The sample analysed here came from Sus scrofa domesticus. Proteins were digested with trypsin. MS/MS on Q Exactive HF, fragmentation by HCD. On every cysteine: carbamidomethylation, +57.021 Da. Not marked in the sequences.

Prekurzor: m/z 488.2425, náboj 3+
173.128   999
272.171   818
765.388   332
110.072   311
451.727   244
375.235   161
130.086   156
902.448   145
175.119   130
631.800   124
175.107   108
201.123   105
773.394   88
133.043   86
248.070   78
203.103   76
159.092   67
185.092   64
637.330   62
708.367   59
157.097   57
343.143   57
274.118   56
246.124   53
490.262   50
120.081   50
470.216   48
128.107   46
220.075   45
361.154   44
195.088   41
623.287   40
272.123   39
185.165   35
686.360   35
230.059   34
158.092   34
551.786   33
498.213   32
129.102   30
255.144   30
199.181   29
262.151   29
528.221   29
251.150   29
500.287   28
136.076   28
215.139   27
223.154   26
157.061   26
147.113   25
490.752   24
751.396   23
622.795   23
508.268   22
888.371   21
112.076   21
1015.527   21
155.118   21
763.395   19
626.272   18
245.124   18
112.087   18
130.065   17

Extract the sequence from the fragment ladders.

Neutral mass 1461.706 Da (precursor m/z 488.2425, 3+).

y ions read from the C-terminal end; the starting point is water plus a proton (19.018):
y1 175.119: +156.101 = R
y2 262.151: +87.032 = S
y3 375.235: +113.084 = L/I
y4 490.262: +115.027 = D
y5 637.330: +147.068 = F
y6 708.367: +71.037 = A
y7 765.388: +57.021 = G
y8 902.448: +137.060 = H
y9 1015.527: +113.079 = L/I
Whole peptide (MH+) minus the last y ion: 447.19 = a gap, not read here

The b-ion series, read from the N-terminus, with a start of 1.007 (one proton):
b2 201.123: +200.116 = a mass that would fit L/I + S, or T + V
b3 361.154: +160.031 = C(+57.02)

Joining the ladders at b 361.154 and y 1015.527: 87.04 = S

These steps get as far as <200.116>CSLHGAFDLSR, leaving the gaps open. Each L may be isoleucine.

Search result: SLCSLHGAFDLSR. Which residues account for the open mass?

SL weighs 200.116, for the gap of 200.116.
The peptide's calculated mass is 1461.703 Da.

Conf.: confident, 99%
Peaks accounted for:
| m/z | ion |
|---|---|
| 110.07 | imm H |
| 112.09 | imm R-NH3 |
| 120.08 | imm F |
| 133.04 | imm C(cam) |
| 158.09 | y1-NH3 |
| 173.13 | a2 |
| 175.12 | y1 |
| 195.09 | internal-HG |
| 201.12 | b2 |
| 220.08 | internal-CS-CO |
| 223.15 | internal-LH-CO |
| 230.06 | internal-CS-H2O |
| 245.12 | y2-NH3 |
| 248.07 | internal-CS |
| 251.15 | internal-LH |
| 262.15 | y2 |
| 343.14 | b3-H2O |
| 361.15 | b3 |
| 375.24 | y3 |
| 451.73 | y8^2 |
| 490.26 | y4 |
| 498.21 | internal-CSLH |
| 508.27 | y9^2 |
| 551.79 | y10^2 |
| 622.80 | y11-H2O^2 |
| 623.29 | y11-NH3^2 |
| 631.80 | y11^2 |
| 637.33 | y5 |
| 708.37 | y6 |
| 765.39 | y7 |
| 902.45 | y8 |
| 1015.53 | y9 |